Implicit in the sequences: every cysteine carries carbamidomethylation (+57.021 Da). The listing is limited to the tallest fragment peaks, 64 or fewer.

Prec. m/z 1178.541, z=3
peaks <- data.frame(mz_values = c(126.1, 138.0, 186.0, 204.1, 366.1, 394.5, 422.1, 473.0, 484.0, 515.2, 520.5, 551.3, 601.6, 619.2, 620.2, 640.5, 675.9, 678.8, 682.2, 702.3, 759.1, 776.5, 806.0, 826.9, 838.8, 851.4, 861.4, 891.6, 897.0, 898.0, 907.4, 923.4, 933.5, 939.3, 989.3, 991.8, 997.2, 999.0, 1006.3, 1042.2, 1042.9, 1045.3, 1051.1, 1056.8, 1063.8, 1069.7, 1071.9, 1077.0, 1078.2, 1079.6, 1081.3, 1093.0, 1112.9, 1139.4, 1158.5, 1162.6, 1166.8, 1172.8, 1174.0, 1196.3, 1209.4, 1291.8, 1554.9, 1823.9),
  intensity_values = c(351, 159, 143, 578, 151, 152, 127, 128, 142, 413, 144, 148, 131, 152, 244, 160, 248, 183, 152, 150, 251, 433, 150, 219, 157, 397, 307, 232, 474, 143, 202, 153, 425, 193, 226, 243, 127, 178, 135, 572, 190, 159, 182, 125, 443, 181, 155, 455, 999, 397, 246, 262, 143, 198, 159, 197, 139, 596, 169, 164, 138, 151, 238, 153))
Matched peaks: 1196.3 is y13 | 991.8 is y22^2 | 515.2 is b4 | 1209.4 is b12 | 776.5 is b16^2 | 826.9 is b17^2 | 1006.3 is b21^2 | 1042.2 is b22^2 | 897.0 is b19-H2O^2 | 1172.8 is parent-H2O^3
Sequence: ENRDPGHSGTSAASAITSASNAAPSSSANSGASTSATR, 0.90
Modified residues: none
Elemental formula: C137H225N49O61
Bonds covered: 7 of 37
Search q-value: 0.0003
Protein match: E3 ubiquitin-protein ligase RING1 (Sce, Q9VB08)
Position in protein: 215-252

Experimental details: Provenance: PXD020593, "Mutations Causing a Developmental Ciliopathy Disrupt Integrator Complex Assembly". Organisms in this study: Drosophila melanogaster and Homo sapiens. Proteins were proteolysed with trypsin. Which instrument? Orbitrap Fusion. MS2 resolution: low (0.5 m/z tolerance).